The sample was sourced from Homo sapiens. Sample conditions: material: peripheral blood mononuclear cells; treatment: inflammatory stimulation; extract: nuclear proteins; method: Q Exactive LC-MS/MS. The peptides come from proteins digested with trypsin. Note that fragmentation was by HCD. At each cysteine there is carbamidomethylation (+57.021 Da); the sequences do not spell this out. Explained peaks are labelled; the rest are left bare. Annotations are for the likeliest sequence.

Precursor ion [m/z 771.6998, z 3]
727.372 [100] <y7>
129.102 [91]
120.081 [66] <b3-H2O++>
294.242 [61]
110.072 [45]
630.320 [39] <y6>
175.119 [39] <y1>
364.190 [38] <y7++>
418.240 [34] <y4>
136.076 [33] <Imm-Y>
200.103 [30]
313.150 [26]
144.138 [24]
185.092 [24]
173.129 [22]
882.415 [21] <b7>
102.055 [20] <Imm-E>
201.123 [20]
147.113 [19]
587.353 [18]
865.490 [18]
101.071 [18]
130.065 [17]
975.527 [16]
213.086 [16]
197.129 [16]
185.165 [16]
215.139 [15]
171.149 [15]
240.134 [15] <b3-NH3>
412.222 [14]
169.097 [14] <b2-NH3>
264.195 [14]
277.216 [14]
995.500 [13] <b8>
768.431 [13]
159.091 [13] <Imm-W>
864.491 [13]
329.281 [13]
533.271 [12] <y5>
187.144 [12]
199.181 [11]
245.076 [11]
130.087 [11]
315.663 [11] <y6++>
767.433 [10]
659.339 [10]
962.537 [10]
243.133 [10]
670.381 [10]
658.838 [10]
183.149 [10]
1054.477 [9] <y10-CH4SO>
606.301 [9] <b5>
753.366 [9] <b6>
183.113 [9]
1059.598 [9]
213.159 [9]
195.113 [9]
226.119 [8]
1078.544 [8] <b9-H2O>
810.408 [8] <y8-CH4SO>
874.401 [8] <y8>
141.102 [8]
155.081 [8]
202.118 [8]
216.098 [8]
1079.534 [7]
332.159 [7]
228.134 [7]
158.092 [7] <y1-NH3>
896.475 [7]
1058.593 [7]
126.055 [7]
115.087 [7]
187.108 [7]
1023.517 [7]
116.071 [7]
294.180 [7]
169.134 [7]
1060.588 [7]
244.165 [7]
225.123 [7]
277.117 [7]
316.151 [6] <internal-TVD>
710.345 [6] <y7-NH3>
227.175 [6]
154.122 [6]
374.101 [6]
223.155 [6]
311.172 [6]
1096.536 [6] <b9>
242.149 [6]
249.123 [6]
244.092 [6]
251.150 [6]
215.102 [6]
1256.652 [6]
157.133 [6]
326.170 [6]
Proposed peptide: KGAWYFEITVDEM[+15.9949]PPDTAAR (confidence 99%)
Elemental formula: C104H153N25O33S
Theoretical neutral mass: 2312.0783 Da
Species: Homo sapiens
Stretches of unproven order: K1-Y5, V10-E12, T17-A19